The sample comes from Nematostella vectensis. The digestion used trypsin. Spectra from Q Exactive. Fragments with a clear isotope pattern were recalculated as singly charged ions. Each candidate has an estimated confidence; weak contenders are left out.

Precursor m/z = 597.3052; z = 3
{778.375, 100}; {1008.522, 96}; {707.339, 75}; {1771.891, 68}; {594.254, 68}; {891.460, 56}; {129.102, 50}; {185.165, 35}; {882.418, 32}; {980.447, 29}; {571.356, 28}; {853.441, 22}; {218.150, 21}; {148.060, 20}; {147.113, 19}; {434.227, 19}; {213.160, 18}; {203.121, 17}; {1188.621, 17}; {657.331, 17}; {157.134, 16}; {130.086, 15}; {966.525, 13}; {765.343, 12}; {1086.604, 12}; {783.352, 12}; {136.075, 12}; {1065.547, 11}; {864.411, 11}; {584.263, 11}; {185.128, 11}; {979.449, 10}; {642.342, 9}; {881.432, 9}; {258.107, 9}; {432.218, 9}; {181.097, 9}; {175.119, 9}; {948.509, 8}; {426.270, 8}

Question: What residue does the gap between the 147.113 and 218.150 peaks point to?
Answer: They sit 71.037 apart, and that matches alanine (A) (residue mass 71.037).

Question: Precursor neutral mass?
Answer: In daltons, 1788.894, from (m/z − 1.00728) × 3.

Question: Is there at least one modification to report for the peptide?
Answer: Yes, the following: carbamidomethylation on C12.

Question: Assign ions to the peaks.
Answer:
147.113 → y1+
218.150 → y2+
434.227 → y4+
594.254 → y5+
707.339 → y6+
778.375 → y7+
891.460 → y8+
1188.621 → y11+
258.107 → b2+
129.102 → y1-H2O+
130.086 → y1-NH3+
584.263 → b5-H2O+
783.352 → b7-NH3+
881.432 → b8-H2O+
882.418 → b8-NH3+
1065.547 → b10-H2O+
157.134 → int LA-CO
185.128 → int LA
185.165 → int VL-CO
213.160 → int VL
426.270 → int KPTV

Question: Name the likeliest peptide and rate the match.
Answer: QEDTKPTVLAIC(cam)SEAK (confident)

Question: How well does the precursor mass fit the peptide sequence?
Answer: The theoretical m/z is 597.3049, which gives an error of +0.6 ppm.

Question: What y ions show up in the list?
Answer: y1, y2, y4, y5, y6, y7, y8 and y11.

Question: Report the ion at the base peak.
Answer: The peak at m/z 778.375 is the ion y7+, which here means the last 7 residues (AICSEAK), charge 1+.

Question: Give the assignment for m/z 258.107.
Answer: m/z 258.107 is labelled b2+, which refers to the first 2 residues (QE), charge 1+.